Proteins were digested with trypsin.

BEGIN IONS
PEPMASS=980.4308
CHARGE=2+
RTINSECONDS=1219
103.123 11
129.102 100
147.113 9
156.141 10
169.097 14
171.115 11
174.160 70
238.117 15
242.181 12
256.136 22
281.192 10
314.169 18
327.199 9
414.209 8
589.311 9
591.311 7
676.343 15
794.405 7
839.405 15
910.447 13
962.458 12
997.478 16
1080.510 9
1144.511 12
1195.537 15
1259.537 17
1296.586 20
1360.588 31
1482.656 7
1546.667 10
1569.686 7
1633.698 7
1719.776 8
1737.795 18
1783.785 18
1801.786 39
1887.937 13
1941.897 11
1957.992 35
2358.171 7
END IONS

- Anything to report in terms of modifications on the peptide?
  Yes, the peptide carries oxidation on M9.

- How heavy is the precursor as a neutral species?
  Mass (neutral) 1958.847 Da, computed as (m/z − 1.00728) × 2.

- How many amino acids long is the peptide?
  18 residues.

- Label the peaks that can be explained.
  147.113	y1 +K
589.311	y5
676.343	y6 +S
839.405	y7 +Y
910.447	y8 +A
997.478	y9 +S
1144.511	y10 +M(+15.99)
1259.537	y11 +D
1360.588	y12 +T
1546.667	y13 +W
1633.698	y14 +S
1801.786	y16 +PA
129.102	y1-H2O
1080.510	y10-CH4SO
1195.537	y11-CH4SO
1296.586	y12-CH4SO
1737.795	y16-CH4SO
1783.785	y16-H2O
238.117	b3-H2O

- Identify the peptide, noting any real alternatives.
  GTPASWTDM(+15.99)SAYSGHTFK
Match confidence: almost certain

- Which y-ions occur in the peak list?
  y1, y5, y6, y7, y8, y9, y10, y11, y12, y13, y14 and y16.